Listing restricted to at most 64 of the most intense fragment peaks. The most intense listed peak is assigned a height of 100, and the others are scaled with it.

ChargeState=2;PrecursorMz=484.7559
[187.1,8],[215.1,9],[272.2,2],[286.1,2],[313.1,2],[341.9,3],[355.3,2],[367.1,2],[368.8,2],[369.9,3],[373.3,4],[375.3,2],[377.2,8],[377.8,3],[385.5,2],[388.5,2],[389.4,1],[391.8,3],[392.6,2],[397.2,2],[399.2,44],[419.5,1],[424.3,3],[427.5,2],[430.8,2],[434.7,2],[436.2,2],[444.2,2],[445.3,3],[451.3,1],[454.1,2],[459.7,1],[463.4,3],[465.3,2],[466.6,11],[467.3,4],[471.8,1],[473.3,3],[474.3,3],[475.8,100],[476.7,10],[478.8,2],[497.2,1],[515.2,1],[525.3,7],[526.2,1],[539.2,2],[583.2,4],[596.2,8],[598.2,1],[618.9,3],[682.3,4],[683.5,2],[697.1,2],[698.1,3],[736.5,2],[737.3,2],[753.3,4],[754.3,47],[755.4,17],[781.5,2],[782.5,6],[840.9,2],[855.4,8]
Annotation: 525.3 (y(5)+), 596.2 (y(6)+), 754.3 (y(8)+), 377.8 (y(8)++), 855.4 (y(9)+), 215.1 (b(2)+), 373.3 (b(4)+), 444.2 (b(5)+), 736.5 (y(8)-H2O+), 355.3 (b(4)-H2O+), 475.8 (precursor-H2O++), 526.2 (y(5)+ iso1), 755.4 (y(8)+ iso1)
Peptide call: LTGTAASYGK (near certain, 99%)
Chemical formula: C42H69N11O15
Bonds covered: 4 of 9
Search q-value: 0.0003
Organism: Ceratopteris richardii
Neutral mass: 967.497 Da
Stretches of unproven order: G3-T4, A6-K10

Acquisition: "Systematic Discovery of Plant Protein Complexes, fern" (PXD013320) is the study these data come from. Species: Ceratopteris richardii. Experimental condition: run type: fraction series; material: frond extract; extract: native extract, size exclusion chromatography. The protein sample was treated with trypsin for digestion. Analysis was carried out on Orbitrap Fusion. Fragment masses are of low resolution, good to about 0.5 m/z.